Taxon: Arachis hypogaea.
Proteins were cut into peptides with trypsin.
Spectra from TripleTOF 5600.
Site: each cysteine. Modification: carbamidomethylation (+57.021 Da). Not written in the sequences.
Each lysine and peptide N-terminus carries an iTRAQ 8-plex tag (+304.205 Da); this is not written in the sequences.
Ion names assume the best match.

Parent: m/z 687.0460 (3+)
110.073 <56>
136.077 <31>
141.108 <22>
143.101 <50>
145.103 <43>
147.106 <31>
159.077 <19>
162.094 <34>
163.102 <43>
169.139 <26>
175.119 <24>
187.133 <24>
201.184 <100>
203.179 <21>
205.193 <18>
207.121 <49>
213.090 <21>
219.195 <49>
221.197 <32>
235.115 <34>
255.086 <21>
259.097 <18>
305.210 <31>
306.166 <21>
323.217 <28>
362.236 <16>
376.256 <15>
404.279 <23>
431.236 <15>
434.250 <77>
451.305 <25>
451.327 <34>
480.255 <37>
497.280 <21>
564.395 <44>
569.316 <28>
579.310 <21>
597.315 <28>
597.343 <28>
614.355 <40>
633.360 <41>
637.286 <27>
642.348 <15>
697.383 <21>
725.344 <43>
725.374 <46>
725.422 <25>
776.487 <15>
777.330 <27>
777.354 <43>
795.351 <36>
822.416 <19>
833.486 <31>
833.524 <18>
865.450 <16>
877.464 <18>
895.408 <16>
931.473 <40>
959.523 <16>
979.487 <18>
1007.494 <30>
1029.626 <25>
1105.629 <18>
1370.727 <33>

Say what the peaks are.
m/z 564.395: y2 +LK
m/z 776.487: y4 +PD
m/z 1029.626: y7 +PVG
m/z 434.250: b1 +E
m/z 597.315: b2 +Y
m/z 725.374: b3 +Q
m/z 822.416: b4 +P
m/z 480.255: b5^2+ +H
m/z 642.348: b9^2+
m/z 579.310: b2-H2O
m/z 569.316: a2
m/z 697.383: a3
m/z 110.073: imm. H
m/z 136.077: imm. Y
m/z 305.210: cleaved tag

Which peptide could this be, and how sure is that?
EYQPHAPVGPDLK (confidence 0.99)

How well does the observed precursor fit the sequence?
The error is -9.6 ppm, given a calculated m/z of 687.0526.

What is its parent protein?
Isopenicillin N synthase-like Fe(2+) 2OG dioxygenase domain-containing protein (Ahy_A08g040688, A0A445BZZ1), residues 110 to 122 (other genes whose proteins hold it: 2).

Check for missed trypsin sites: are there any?
Zero missed sites.

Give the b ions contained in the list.
b1, b2, b3, b4, b5 and b9.